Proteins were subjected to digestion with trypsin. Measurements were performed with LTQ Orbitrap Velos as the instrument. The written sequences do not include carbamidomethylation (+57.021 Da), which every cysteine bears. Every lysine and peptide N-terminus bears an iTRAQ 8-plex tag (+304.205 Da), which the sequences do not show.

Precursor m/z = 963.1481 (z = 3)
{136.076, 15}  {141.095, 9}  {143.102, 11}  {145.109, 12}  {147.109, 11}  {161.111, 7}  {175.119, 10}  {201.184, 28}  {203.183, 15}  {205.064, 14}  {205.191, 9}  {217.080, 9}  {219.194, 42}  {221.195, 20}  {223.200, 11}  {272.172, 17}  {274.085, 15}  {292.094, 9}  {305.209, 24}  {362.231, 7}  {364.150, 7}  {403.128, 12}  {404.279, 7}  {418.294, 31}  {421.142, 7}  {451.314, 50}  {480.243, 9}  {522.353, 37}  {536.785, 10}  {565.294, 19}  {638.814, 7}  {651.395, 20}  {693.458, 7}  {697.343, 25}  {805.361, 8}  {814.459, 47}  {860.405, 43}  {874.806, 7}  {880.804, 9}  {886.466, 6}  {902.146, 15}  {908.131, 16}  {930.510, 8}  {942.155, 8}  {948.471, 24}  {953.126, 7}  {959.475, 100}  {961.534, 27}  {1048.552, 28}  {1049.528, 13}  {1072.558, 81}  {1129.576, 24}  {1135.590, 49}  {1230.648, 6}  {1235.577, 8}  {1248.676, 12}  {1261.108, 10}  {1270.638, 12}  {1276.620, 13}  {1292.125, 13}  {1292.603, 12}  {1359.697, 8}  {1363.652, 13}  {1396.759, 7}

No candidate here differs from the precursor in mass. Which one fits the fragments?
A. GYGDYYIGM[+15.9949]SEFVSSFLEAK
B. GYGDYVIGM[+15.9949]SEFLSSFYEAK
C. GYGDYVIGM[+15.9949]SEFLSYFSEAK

Candidate B: GYGDYVIGM[+15.9949]SEFLSSFYEAK. The b and y ion matches total 6 for A, 16 for B and 14 for C.

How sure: high
Peak identities: 136.076 = imm. Y, 205.064 = internal-GM[+15.9949], 217.080 = internal-SE, 274.085 = internal-GM[+15.9949]S-18, 292.094 = internal-GM[+15.9949]S, 305.209 = intact tag, 362.231 = b1, 364.150 = internal-SEF, 451.314 = y1, 522.353 = y2, 651.395 = y3, 697.343 = b4, 814.459 = y4, 860.405 = b5, 959.475 = b6, 961.534 = y5, 1048.552 = y6, 1072.558 = b7, 1129.576 = b8, 1135.590 = y7, 1248.676 = y8, 1276.620 = b9, 1363.652 = b10